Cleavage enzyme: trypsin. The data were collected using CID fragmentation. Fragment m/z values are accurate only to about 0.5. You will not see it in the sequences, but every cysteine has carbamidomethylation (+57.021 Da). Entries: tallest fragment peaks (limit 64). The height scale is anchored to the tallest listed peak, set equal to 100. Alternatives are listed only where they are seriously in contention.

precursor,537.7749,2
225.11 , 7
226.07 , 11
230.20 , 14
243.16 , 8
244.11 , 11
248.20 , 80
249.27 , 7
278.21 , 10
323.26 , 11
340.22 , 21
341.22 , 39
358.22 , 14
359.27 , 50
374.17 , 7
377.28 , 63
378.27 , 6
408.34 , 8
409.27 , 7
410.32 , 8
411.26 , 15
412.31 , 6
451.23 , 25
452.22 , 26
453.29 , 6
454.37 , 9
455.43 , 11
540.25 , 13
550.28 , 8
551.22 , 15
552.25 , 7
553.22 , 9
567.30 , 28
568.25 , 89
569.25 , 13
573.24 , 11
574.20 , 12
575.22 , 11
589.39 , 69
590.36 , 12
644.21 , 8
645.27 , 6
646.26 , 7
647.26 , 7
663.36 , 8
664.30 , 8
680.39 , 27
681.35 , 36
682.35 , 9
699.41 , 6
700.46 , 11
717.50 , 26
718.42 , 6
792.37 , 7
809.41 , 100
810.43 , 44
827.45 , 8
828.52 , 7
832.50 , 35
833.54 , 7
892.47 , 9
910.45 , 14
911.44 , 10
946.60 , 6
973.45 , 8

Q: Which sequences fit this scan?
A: {"QNDQVLETK": "99%"}

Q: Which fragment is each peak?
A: y2 = 248.20 | y3 = 377.28 | y5 = 589.39 | y6 = 717.50 | y7 = 832.50 | y8 = 946.60 | b2 = 243.16 | b3 = 358.22 | b7 = 827.45 | y2-H2O = 230.20 | y6-H2O = 699.41 | y6-NH3 = 700.46 | b2-H2O = 225.11 | b2-NH3 = 226.07 | b3-H2O = 340.22 | b3-NH3 = 341.22 | b5-H2O = 567.30 | b5-NH3 = 568.25 | b6-H2O = 680.39 | b6-NH3 = 681.35 | b7-H2O = 809.41 | b8-H2O = 910.45 | y6++ or y3-H2O = 359.27 | y3 M+1 = 378.27 | b5-NH3 M+1 = 569.25 | y5 M+1 = 590.36 | b6-NH3 M+1 = 682.35 | y6 M+1 = 718.42 | b7-H2O M+1 = 810.43 | y7 M+1 = 833.54